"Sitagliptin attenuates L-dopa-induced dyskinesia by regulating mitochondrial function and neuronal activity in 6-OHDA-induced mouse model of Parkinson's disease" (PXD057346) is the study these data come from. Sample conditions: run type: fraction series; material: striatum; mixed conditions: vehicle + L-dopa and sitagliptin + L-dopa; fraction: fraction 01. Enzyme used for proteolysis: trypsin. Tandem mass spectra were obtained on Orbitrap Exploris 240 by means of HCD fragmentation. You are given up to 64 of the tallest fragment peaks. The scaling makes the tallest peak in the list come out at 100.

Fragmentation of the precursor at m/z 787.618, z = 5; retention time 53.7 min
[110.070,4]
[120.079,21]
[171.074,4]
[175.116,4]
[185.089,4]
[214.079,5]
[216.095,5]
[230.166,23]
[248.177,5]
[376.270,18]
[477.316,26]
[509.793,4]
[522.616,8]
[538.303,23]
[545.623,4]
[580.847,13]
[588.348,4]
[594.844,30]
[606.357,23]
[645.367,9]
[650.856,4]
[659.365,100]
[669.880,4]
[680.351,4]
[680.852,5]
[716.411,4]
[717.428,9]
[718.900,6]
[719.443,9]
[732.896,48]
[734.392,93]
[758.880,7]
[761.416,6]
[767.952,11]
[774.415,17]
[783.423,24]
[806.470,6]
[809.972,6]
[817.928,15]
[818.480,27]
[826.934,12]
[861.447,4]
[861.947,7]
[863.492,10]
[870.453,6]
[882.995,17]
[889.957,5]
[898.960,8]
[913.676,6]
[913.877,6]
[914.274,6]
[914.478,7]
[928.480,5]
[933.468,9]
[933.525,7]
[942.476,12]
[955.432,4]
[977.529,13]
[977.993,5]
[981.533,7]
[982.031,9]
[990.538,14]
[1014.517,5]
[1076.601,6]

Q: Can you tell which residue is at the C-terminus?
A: Lysine, i.e. K.

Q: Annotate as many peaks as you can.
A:
m/z 376.270: y1
m/z 477.316: y2
m/z 606.357: y3
m/z 719.443: y4
m/z 806.470: y5
m/z 863.492: y6
m/z 977.529: y7
m/z 1076.601: y8
m/z 717.428: y9^2
m/z 767.952: y10^2
m/z 818.480: y11^2
m/z 882.995: y12^2
m/z 933.525: y13^2
m/z 990.538: y14^2
m/z 509.793: b5^2
m/z 538.303: b6^2
m/z 594.844: b7^2
m/z 659.365: b8^2
m/z 732.896: b9^2
m/z 783.423: b10^2
m/z 826.934: b11^2
m/z 870.453: b12^2
m/z 898.960: b13^2
m/z 942.476: b14^2
m/z 977.993: b15^2
m/z 588.348: y3-H2O
m/z 981.533: y14-H2O^2
m/z 982.031: y14-NH3^2
m/z 650.856: b8-NH3^2
m/z 774.415: b10-H2O^2
m/z 817.928: b11-H2O^2
m/z 861.447: b12-H2O^2
m/z 861.947: b12-NH3^2
m/z 889.957: b13-H2O^2
m/z 933.468: b14-H2O^2
m/z 216.095: NT internal
m/z 120.079: imm. F
m/z 230.166: tag ion

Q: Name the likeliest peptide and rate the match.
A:
* [TMT6plex]-TK[TMT6plex]SENGLEFTSSGSANTETTK[TMT6plex]VNGSLETK[TMT6plex] (confidence 99%)

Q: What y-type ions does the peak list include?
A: y1, y2, y3, y4, y5, y6, y7, y8, y9, y10, y11, y12, y13 and y14.

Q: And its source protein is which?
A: Non-selective voltage-gated ion channel VDAC1 (Vdac1, Q60932), residues 46 to 74.

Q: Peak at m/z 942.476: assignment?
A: At m/z 942.476: b14^2, corresponding to the first 14 residues (TKSENGLEFTSSGS), charge 2+.

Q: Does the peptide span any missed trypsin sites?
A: The missed-cleavage count is 2, with no cut after K2 and K21.